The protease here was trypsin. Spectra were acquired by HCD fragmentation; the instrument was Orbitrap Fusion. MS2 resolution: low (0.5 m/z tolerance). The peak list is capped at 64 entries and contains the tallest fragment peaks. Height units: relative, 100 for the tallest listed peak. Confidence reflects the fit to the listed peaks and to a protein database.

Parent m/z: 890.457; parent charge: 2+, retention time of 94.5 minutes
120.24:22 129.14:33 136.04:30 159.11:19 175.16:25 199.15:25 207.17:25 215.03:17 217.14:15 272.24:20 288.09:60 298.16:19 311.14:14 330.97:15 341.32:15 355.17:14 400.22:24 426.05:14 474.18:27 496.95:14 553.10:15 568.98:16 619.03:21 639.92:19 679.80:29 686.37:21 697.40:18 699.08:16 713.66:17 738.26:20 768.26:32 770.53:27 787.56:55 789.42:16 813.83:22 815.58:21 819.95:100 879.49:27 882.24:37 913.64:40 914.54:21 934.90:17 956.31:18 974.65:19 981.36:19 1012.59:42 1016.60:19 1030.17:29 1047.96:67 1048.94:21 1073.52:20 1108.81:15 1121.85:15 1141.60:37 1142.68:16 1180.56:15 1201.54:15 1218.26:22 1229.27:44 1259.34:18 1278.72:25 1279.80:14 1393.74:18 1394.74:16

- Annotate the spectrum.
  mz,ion
175.16,y_1
686.37,y_6
913.64,y_8
1012.59,y_9
1141.60,y_10
1278.72,y_11
639.92,y_11++
1393.74,y_12
697.40,y_12++
768.26,b_6
981.36,b_8
288.09,b_2 or y_2
400.22,y_3-NH3 or y_7++
474.18,y_4 or a_4
882.24,parent-NH3++
914.54,y_8 iso1
1142.68,y_10 iso1
1279.80,y_11 iso1
1394.74,y_12 iso1

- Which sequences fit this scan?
  [Acetyl]-MNVDHEVNLLVGEIR (0.99)